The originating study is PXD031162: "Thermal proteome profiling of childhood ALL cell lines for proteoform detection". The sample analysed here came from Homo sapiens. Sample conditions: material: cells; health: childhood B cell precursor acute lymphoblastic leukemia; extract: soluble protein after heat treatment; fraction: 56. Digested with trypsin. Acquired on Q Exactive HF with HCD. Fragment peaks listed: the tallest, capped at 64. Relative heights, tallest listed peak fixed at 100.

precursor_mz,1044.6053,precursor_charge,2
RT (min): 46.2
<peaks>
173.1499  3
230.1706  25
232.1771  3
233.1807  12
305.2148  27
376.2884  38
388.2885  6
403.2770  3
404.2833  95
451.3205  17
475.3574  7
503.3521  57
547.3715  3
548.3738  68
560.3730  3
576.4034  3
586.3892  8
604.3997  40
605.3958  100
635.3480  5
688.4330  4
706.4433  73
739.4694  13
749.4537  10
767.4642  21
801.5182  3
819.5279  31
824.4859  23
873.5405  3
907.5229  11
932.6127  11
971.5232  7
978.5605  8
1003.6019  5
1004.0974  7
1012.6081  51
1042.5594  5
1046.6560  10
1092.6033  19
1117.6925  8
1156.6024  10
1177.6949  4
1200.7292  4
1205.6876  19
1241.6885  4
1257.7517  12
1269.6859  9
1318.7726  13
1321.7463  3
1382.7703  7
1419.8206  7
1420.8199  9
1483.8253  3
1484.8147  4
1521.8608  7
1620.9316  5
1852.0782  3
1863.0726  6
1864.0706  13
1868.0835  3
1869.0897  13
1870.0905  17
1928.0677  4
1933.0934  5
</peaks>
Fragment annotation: tag ion = 305.2148, a1 = 376.2884, b1 = 404.2833, y1 = 451.3205, a2 = 475.3574, b2 = 503.3521, y2 = 548.3738, a3 = 576.4034, b3-H2O = 586.3892, b3 = 604.3997, y3 = 605.3958, y4-H2O = 688.4330, y4 = 706.4433, a4 = 739.4694, b4-H2O = 749.4537, b4 = 767.4642, y5-H2O = 801.5182, y5 = 819.5279, b5 = 824.4859, b6-CH4SO = 907.5229, y6 = 932.6127, b6 = 971.5232, b7-CH4SO = 978.5605, precursor-CH4SO^2 = 1012.6081, b7 = 1042.5594, y7 = 1046.6560, b8-CH4SO = 1092.6033, y8 = 1117.6925, b8 = 1156.6024, y9-CH4SO = 1200.7292, b9-CH4SO = 1205.6876, a9 = 1241.6885, y10-CH4SO = 1257.7517, b9 = 1269.6859, b10-CH4SO = 1318.7726, y10 = 1321.7463, b10 = 1382.7703, b11-CH4SO = 1419.8206, y11-CH4SO = 1420.8199, b11 = 1483.8253, y11 = 1484.8147, y12-CH4SO = 1521.8608, y13-CH4SO = 1620.9316
Candidate sequences:
* [TMTpro]-VVTYGM[Oxidation]ANLLTGPK[TMTpro] | near certain
PTMs: a TMTpro tag on the N-terminus, oxidation on M6 and a TMTpro tag on K14
Error: +0.7 ppm
Intensity explained: 86%
Bond coverage: 13 of 13
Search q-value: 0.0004
Protein match: Synaptic vesicle membrane protein VAT-1 homolog (VAT1, Q99536)
Location: 282-295
Protein's organism: Homo sapiens
Observed mass: 2087.196 Da